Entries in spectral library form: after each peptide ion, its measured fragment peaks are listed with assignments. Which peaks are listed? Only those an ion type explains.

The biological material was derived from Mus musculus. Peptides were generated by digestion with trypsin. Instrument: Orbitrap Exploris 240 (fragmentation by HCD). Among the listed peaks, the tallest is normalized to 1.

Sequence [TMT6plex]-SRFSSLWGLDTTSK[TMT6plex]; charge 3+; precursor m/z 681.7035
mz 120.08 abund 0.246 "immonium F"
mz 159.09 abund 0.300 "immonium W"
mz 230.17 abund 1.000 "cleaved tag"
mz 376.27 abund 0.632 "y1"
mz 397.72 abund 0.061 "b5(2+)"
mz 454.26 abund 0.065 "b6(2+)"
mz 463.30 abund 0.241 "y2"
mz 547.30 abund 0.061 "b7(2+)"
mz 564.35 abund 0.229 "y3"
mz 575.81 abund 0.197 "b8(2+)"
mz 665.39 abund 0.280 "y4"
mz 675.70 abund 0.084 "precursor-H2O(3+)"
mz 689.86 abund 0.275 "b10(2+)"
mz 777.40 abund 0.078 "b5-NH3"
mz 780.42 abund 0.198 "y5"
mz 879.52 abund 0.152 "a6"
mz 890.48 abund 0.134 "b6-NH3"
mz 907.51 abund 0.135 "b6"
mz 950.52 abund 0.109 "y7"
mz 1122.61 abund 0.056 "a8"
mz 1150.60 abund 0.110 "b8"
Est. probability: 99%

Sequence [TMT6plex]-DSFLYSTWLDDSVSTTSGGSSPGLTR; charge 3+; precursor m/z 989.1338
mz 136.07 abund 0.302 "immonium Y"
mz 155.08 abund 0.047 "PG internal"
mz 159.09 abund 0.981 "immonium W"
mz 175.12 abund 0.187 "y1"
mz 185.09 abund 0.063 "SP internal"
mz 187.10 abund 0.050 "SV internal"
mz 230.17 abund 0.052 "cleaved tag"
mz 259.14 abund 0.045 "y2-NH3"
mz 260.14 abund 0.048 "TW-CO internal"
mz 268.16 abund 0.049 "PGL internal"
mz 276.16 abund 0.087 "y2"
mz 288.13 abund 0.074 "TW internal"
mz 300.08 abund 0.071 "DDS-H2O internal"
mz 318.09 abund 0.050 "DDS internal"
mz 345.19 abund 0.061 "b1"
mz 432.22 abund 0.099 "b2"
mz 526.29 abund 0.183 "y5-NH3"
mz 543.32 abund 0.426 "y5"
mz 551.29 abund 0.104 "a3"
mz 579.29 abund 0.432 "b3"
mz 630.35 abund 0.177 "y6"
mz 664.38 abund 0.135 "a4"
mz 692.37 abund 1.000 "b4"
mz 717.38 abund 0.093 "y7"
mz 774.40 abund 0.173 "y8"
mz 813.41 abund 0.046 "y9-H2O"
mz 827.44 abund 0.118 "a5"
mz 831.42 abund 0.406 "y9"
mz 855.43 abund 0.635 "b5"
mz 914.47 abund 0.046 "a6"
mz 918.45 abund 0.508 "y10"
mz 924.45 abund 0.251 "b6-H2O"
mz 942.46 abund 0.405 "b6"
mz 1001.48 abund 0.047 "y11-H2O"
mz 1015.51 abund 0.093 "a7"
mz 1019.49 abund 0.326 "y11"
mz 1025.50 abund 0.665 "b7-H2O"
mz 1043.51 abund 0.548 "b7"
mz 1120.54 abund 0.333 "y12"
mz 1189.56 abund 0.072 "y13-H2O"
mz 1201.59 abund 0.095 "a8"
mz 1207.57 abund 0.604 "y13"
mz 1211.57 abund 0.095 "b8-H2O"
mz 1229.58 abund 0.133 "b8"
mz 1306.64 abund 0.084 "y14"
mz 1342.67 abund 0.055 "b9"
mz 1393.67 abund 0.085 "y15"
mz 1457.69 abund 0.058 "b10"
mz 1623.72 abund 0.062 "y17"
Est. probability: 99%

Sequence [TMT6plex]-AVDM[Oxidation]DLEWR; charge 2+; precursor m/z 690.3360
mz 112.09 abund 0.038 "immonium R-NH3"
mz 158.09 abund 0.093 "y1-NH3"
mz 159.09 abund 0.217 "immonium W"
mz 175.12 abund 0.307 "y1"
mz 230.17 abund 0.324 "cleaved tag"
mz 273.21 abund 0.097 "a1"
mz 301.20 abund 0.187 "b1"
mz 344.17 abund 0.170 "y2-NH3"
mz 361.19 abund 0.561 "y2"
mz 372.28 abund 0.144 "a2"
mz 400.27 abund 0.105 "b2"
mz 487.30 abund 0.148 "a3"
mz 490.23 abund 0.029 "y3"
mz 515.30 abund 0.334 "b3"
mz 598.33 abund 0.045 "b4-CH4SO"
mz 603.32 abund 0.455 "y4"
mz 658.34 abund 1.000 "precursor-CH4SO(2+)"
mz 713.36 abund 0.616 "b5-CH4SO"
mz 718.34 abund 0.074 "y5"
mz 777.35 abund 0.108 "b5"
mz 801.38 abund 0.325 "y6-CH4SO"
mz 826.44 abund 0.172 "b6-CH4SO"
mz 890.43 abund 0.027 "b6"
mz 916.40 abund 0.082 "y7-CH4SO"
mz 955.48 abund 0.318 "b7-CH4SO"
mz 1015.47 abund 0.104 "y8-CH4SO"
mz 1019.47 abund 0.036 "b7"
Est. probability: 99%